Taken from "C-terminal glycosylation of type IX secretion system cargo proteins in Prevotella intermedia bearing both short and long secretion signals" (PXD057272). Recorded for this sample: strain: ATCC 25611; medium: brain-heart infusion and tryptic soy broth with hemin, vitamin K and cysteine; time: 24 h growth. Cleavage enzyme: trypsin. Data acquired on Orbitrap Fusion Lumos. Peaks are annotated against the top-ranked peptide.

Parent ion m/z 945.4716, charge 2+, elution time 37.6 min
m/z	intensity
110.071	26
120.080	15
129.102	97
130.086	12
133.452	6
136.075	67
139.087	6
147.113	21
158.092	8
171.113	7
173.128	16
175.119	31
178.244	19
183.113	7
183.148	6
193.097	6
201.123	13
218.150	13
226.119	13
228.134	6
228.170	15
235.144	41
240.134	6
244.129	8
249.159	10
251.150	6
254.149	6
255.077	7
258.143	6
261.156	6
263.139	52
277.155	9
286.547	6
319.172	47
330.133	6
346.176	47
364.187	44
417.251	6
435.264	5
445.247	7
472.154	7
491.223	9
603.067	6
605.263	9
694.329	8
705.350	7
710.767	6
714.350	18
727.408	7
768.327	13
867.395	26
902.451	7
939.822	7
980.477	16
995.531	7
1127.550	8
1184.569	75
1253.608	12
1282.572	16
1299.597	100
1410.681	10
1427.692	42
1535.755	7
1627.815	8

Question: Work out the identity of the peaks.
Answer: 175.119 y1 +R, 319.172 y3 +GS, 491.223 y5 +GD, 605.263 y6 +N, 768.327 y7 +Y, 867.395 y8 +V, 980.477 y9 +I, 1127.550 y10 +F, 1184.569 y11 +G, 1299.597 y12 +N(deam), 1427.692 y13 +K, 714.350 y13^2+, 1627.815 y15 +TV, 263.139 b2 +YV, 364.187 b3 +T, 158.092 y1-NH3, 1282.572 y12-NH3, 705.350 y13-H2O^2+, 346.176 b3-H2O, 445.247 b4-H2O, 235.144 a2, 173.128 VT-CO internal, 183.113 VT-H2O internal, 201.123 VT internal, 228.170 VK internal, 244.129 KN(deam) internal, 417.251 GFIV internal, 120.080 Imm-F, 136.075 Imm-Y

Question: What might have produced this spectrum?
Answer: YVTVKN(deam)GFIVYNGDGSR
Confidence in the match: 99%
Other contenders: -

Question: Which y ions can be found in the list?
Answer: y1, y3, y5, y6, y7, y8, y9, y10, y11, y12, y13 and y15.

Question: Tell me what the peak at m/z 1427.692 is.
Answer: m/z 1427.692 = y13; the last 13 residues (KNGFIVYNGDGSR), charge 1+.

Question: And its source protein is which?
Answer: Trypsin (CTI16_05770, A0AAJ3RKW2), residues 736 to 752; number of other genes with the same peptide: 3.